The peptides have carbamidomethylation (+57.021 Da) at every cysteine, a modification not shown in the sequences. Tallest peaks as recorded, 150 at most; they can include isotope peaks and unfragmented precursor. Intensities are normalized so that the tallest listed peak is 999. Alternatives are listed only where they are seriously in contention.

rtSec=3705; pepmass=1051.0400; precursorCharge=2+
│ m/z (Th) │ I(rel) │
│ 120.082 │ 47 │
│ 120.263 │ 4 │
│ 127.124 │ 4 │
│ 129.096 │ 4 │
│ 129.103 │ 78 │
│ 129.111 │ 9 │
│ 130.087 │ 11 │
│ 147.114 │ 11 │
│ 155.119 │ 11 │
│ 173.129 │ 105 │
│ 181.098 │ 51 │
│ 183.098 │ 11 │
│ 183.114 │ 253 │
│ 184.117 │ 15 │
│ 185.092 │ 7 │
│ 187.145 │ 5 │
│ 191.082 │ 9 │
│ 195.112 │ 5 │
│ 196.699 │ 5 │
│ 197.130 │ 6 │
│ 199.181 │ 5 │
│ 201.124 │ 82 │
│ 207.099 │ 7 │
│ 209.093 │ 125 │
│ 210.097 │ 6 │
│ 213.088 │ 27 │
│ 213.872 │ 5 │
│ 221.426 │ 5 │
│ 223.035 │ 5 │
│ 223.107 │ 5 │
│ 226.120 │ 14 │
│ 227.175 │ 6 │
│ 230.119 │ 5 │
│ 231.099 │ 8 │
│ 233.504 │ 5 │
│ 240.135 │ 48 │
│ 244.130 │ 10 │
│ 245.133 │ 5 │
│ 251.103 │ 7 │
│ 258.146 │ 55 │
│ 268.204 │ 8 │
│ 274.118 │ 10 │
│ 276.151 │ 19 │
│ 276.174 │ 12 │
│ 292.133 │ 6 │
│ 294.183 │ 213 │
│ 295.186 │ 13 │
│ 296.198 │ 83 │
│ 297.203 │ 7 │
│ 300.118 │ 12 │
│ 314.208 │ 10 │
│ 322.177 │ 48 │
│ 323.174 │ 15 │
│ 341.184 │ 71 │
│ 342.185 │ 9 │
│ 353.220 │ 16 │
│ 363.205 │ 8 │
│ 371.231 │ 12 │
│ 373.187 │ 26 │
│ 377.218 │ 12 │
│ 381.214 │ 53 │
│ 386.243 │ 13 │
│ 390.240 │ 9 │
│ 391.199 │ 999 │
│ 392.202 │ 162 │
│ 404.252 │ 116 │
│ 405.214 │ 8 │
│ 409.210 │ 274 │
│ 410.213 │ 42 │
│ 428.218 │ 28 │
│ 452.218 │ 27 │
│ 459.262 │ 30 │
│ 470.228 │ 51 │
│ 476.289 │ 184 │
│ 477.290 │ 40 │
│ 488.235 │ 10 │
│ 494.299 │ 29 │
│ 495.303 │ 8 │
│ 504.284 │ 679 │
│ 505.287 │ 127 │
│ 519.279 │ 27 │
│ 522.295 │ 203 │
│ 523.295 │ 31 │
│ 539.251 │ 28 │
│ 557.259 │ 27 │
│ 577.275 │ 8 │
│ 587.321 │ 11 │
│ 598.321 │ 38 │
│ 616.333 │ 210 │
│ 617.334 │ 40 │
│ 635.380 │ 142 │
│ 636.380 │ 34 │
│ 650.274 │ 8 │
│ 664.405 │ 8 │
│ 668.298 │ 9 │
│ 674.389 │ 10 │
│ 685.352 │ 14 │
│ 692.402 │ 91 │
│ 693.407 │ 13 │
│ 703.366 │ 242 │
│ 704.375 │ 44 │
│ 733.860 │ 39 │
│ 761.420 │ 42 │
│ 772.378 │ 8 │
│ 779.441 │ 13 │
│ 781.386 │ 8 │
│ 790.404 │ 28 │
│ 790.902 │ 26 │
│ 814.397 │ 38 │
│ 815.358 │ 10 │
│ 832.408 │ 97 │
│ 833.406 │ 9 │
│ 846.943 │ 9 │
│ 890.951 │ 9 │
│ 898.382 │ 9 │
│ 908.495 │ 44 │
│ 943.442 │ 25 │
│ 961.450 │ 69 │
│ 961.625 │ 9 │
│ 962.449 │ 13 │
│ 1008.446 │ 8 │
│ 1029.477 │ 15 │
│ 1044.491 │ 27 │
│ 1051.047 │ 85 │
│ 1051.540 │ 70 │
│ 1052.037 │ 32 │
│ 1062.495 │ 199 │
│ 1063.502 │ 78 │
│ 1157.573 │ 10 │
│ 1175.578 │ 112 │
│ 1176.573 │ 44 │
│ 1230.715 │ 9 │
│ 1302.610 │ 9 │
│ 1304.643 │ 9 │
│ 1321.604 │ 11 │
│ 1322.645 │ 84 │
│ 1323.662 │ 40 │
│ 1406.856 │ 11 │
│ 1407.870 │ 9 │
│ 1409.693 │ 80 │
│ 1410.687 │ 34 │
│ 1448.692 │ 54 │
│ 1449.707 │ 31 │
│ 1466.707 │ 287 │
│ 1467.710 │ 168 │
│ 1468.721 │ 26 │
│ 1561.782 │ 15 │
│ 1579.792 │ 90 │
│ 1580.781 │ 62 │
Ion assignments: 147.114 y1, 404.252 y3, 519.279 y4, 616.333 y5, 703.366 y6, 832.408 y7, 961.450 y8, 1062.495 y9, 1175.578 y10, 1322.645 y11, 1409.693 y12, 1466.707 y13, 733.860 y13 2+, 1579.792 y14, 790.404 y14 2+, 846.943 y15 2+, 209.093 b2, 322.177 b3, 409.210 b4, 522.295 b5, 635.380 b6, 692.402 b7, 779.441 b8, 129.103 y1-H2O, 130.087 y1-NH3, 258.146 y2-H2O, 386.243 y3-H2O, 598.321 y5-H2O, 685.352 y6-H2O, 814.397 y7-H2O, 943.442 y8-H2O, 1044.491 y9-H2O, 1157.573 y10-H2O, 1304.643 y11-H2O, 1448.692 y13-H2O, 1561.782 y14-H2O, 191.082 b2-H2O, 391.199 b4-H2O, 504.284 b5-H2O, 674.389 b7-H2O, 761.420 b8-H2O, 908.495 b9-H2O, 181.098 a2, 294.183 a3, 381.214 a4, 494.299 a5, 664.405 a7, 1051.047 parent 2+, 173.129 int(IS-CO), 183.114 int(IS-H2O), 185.092 int(SP), 199.181 int(LL-CO), 201.124 int(IS), 213.088 int(PD), 227.175 int(LL), 231.099 int(TE), 244.130 int(DK), 296.198 int(ISL-H2O), 300.118 int(SPD), 314.208 int(ISL), 341.184 int(PDK), 371.231 int(SLLG), 405.214 int(LGSF), 428.218 int(SPDK), 470.228 int(PDKE), 120.082 immonium F, 184.117 int(IS-H2O) iso1, 210.097 b2 iso1, 295.186 a3 iso1, 297.203 int(ISL-H2O) iso1, 342.185 int(PDK) iso1, 392.202 b4-H2O iso1, 410.213 b4 iso1, 495.303 a5 iso1, 505.287 b5-H2O iso1, 523.295 b5 iso1, 617.334 y5 iso1, 636.380 b6 iso1, 693.407 b7 iso1, 704.375 y6 iso1, 790.902 y14 2+ iso1, 833.406 y7 iso1, 962.449 y8 iso1, 1051.540 parent 2+ iso1, 1052.037 parent 2+ iso2, 1063.502 y9 iso1, 1176.573 y10 iso1, 1410.687 y12 iso1, 1449.707 y13-H2O iso1, 1467.710 y13 iso1, 1468.721 y13 iso2
Putative peptide: [Gln->pyro-Glu]-QPISLLGSFLTEESPDKEK
Probability correct: 99%
Mods: cyclisation to pyroglutamate on the N-terminus | Elemental formula: C94H149N21O33 | Bonds covered: 16 of 18 | Protein's organism: Homo sapiens | Observed mass: 2100.065 Da | Order not fixed by the main ion series: Q1-P2, K17-E18

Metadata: Taxonomy: Homo sapiens. Fragmentation used: HCD.